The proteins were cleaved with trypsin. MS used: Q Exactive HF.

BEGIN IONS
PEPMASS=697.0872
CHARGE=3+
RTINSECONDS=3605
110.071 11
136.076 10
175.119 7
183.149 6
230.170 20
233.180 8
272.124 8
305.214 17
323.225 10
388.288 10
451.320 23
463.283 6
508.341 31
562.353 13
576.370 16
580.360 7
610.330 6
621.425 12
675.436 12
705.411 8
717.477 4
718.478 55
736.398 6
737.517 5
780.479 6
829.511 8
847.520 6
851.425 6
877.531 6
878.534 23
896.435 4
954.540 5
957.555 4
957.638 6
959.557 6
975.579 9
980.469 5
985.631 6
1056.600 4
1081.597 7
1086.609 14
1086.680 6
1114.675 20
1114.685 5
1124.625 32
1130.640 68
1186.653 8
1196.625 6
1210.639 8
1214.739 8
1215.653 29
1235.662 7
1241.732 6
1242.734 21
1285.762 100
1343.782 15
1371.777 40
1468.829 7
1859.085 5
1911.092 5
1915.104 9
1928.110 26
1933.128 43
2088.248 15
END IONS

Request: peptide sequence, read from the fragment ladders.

The precursor ion (m/z 697.0872, charge 3+) has a neutral mass of 2088.240 Da.

Here is the y series, read from the C-terminus and starting from water plus a proton (19.018):
y1 451.320: +432.302 = K(+304.21)
y2 508.341: +57.021 = G
y3 621.425: +113.084 = L/I
y4 718.478: +97.053 = P
y5 847.520: +129.042 = E
y6 975.579: +128.059 = Q
MH+ exceeds the last y ion by 1113.67, corresponding to a gap that this step does not resolve

b series (read from the N-terminus; start 1.007, a proton):
b1 737.517: +736.510 = K(+304.21) with the terminal +304.21
b3 985.631: +248.114 = tentatively F + T, order unknown
b4 1114.675: +129.044 = E
b5 1242.734: +128.059 = Q
b6 1371.777: +129.043 = E
b7 1468.829: +97.052 = P
Difference between MH+ less water and the last b ion: 602.41 = a gap that this step does not resolve

What the steps support is (tmtpro)-K(tmtpro)<248.114>EQEPLGK(tmtpro); they leave the rest open. Mass does not tell L from I, so L stands for either.

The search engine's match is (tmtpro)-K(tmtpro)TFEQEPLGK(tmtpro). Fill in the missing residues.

248.114 = TF (calculated 248.116)
Its calculated mass is 2088.240 Da, and the precursor gives 2088.240.

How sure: confident
What each peak is:
- intact tag, 305.214
- y1, 451.320
- y2, 508.341
- y3, 621.425
- y4, 718.478
- b1, 737.517
- y5-H2O, 829.511
- y5, 847.520
- a3, 957.638
- y6, 975.579
- b3, 985.631
- y7-H2O, 1086.609
- a4, 1086.680
- b4, 1114.675
- a5, 1214.739
- b5, 1242.734
- a6, 1343.782
- b6, 1371.777
- b7, 1468.829